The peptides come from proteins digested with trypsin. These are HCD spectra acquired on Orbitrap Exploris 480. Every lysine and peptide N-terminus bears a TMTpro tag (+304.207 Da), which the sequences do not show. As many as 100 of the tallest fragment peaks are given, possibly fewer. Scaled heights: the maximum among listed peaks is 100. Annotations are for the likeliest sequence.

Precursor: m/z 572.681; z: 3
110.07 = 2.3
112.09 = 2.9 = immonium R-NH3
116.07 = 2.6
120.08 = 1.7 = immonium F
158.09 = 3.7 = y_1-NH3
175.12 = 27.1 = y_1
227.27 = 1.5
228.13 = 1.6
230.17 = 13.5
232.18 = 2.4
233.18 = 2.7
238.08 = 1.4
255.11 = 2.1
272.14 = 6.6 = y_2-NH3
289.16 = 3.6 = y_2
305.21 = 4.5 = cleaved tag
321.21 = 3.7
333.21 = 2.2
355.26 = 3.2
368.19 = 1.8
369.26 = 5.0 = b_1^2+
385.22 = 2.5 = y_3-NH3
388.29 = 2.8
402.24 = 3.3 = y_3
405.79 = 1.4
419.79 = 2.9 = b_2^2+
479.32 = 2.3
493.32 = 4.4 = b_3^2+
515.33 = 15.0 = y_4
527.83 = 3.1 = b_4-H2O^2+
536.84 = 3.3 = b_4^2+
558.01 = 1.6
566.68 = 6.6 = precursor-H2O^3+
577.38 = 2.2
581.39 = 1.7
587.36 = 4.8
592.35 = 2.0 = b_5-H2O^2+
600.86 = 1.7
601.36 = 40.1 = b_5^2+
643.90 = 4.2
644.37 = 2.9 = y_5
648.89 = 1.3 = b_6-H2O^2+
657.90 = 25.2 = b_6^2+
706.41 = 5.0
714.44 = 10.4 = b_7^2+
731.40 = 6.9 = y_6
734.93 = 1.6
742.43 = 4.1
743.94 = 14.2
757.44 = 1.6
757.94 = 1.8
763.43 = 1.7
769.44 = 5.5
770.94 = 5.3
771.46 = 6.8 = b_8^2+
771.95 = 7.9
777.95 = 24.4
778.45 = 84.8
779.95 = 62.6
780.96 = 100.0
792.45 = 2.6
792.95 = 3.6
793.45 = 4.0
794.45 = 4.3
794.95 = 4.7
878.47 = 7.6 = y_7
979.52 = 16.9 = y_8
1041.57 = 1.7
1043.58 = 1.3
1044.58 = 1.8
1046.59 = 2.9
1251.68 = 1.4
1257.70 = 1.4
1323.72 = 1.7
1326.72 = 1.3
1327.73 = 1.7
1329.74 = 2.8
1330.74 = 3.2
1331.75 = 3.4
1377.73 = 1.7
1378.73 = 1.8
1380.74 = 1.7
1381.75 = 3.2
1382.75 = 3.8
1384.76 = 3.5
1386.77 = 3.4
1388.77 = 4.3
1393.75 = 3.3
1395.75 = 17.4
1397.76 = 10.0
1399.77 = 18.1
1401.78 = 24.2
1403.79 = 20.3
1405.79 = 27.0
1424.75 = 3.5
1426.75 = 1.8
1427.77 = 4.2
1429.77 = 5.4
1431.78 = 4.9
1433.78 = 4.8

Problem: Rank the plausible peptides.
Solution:
#1 KTFSEILNR: 0.99

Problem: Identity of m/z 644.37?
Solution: The peak at m/z 644.37 is y_5: the last 5 residues (EILNR), charge 1+.

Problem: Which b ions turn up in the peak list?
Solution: b1, b2, b3, b4, b5, b6, b7 and b8.

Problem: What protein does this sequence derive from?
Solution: Cytoplasmic dynein 1 heavy chain 1 (DYNC1H1, Q14204), residues 872 to 880.

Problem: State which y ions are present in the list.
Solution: y1, y2, y3, y4, y5, y6, y7 and y8.